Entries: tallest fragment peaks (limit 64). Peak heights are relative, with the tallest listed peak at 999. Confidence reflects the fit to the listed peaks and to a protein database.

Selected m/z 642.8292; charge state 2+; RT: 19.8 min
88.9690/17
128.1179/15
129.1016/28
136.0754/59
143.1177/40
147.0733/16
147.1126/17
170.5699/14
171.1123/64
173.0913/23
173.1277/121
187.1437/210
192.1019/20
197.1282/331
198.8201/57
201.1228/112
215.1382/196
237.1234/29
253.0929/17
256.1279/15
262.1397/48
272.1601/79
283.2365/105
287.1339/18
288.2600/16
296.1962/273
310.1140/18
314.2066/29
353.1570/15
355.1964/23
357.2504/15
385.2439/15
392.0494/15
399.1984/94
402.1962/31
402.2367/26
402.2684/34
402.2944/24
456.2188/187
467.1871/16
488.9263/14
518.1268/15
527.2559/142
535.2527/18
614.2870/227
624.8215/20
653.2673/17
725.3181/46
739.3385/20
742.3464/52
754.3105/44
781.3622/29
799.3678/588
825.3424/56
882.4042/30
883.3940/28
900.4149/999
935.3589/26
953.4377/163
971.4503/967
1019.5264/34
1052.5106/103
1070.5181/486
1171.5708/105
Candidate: ITVATGQSAGHDK
Chance of being right: 99%
Elemental formula: C53H89N17O20; Theoretical neutral mass: 1283.6470 Da; Bonds covered: 12 of 12; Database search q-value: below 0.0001; Order taken from the database: none
Identified fragments:
- y1-H2O, 129.10
- int. VA-CO, 143.12
- y1, 147.11
- int. VA, 171.11
- int. AT, 173.09
- int. TV-CO, 173.13
- a2, 187.14
- b2-H2O, 197.13
- int. TV, 201.12
- b2, 215.14
- int. HD, 253.09
- y2, 262.14
- int. TVA, 272.16
- int. TGQ, 287.13
- b3-H2O, 296.20
- int. GHD, 310.11
- b3, 314.21
- int. SAGH, 353.16
- a4, 357.25
- b4, 385.24
- y3, 399.20
- y4, 456.22
- y5, 527.26
- y6, 614.29
- y7-NH3, 725.32
- y7, 742.35
- y8-H2O, 781.36
- y8, 799.37
- y9-H2O, 882.40
- y9-NH3, 883.39
- y9, 900.41
- y10-H2O, 953.44
- y10, 971.45
- y11-H2O, 1052.51
- y11, 1070.52
- y12, 1171.57

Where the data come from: organism=Schistosoma mansoni. Reanalysis of shotgun proteomics data from dissected esophageal fragments of adult Schistosoma mansoni worms, aimed at characterising esophageal gland proteins (such as MEG proteins) as potential vaccine antigens. The original design compared esophageal fragments with the posterior male body as a reference proteome. Conditions of this sample: material: esophageal fragment of adult worm; time: adult, 45 days after mouse infection. The protease used was trypsin. MS instrument: Q Exactive HF.